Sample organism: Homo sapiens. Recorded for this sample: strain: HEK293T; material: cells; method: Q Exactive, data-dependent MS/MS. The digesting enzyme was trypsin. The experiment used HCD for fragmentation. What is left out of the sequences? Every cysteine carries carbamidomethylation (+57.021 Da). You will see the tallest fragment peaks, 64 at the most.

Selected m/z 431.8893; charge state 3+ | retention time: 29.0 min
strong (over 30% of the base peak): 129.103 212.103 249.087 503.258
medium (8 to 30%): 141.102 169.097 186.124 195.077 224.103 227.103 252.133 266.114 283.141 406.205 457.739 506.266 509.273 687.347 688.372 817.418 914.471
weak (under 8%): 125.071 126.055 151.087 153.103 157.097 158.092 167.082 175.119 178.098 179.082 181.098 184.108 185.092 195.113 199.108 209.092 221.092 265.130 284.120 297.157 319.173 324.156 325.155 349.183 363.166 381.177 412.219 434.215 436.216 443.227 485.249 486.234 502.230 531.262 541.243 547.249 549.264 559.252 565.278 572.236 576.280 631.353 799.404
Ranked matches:
* NPAPPEGKPSSGR: secure
PTMs: none | Theoretical neutral mass: 1292.6473 Da | Intensity explained: 75% | Organism: Homo sapiens | Precursor neutral mass: 1292.646 Da | Residues whose order the peaks leave open: N1-P2, S11-G12
Peak annotations: 175.119 is y1, 319.173 is y3, 406.205 is y4, 503.258 is y5, 252.133 is y5(2+), 631.353 is y6, 688.372 is y7, 817.418 is y8, 914.471 is y9, 457.739 is y9(2+), 506.266 is y10(2+), 212.103 is b2, 283.141 is b3, 158.092 is y1-NH3, 151.087 is y3-H2O(2+), 485.249 is y5-H2O, 486.234 is y5-NH3, 799.404 is y8-H2O, 195.077 is b2-NH3, 265.130 is b3-H2O, 266.114 is b3-NH3, 363.166 is b4-NH3, 436.216 is b9-NH3(2+), 184.108 is a2, 141.102 is internal PA-CO, 157.097 is internal PS-CO, 167.082 is internal PS-H2O, 169.097 is internal PA, 185.092 is internal PS, 186.124 is internal GK, 195.113 is internal PP, 199.108 is internal PE-CO, 209.092 is internal PE-H2O, 227.103 is internal PE, 324.156 is internal PPE, 381.177 is internal PPEG, 412.219 is internal PEGK, 509.273 is internal PPEGK, 549.264 is internal PAPPEG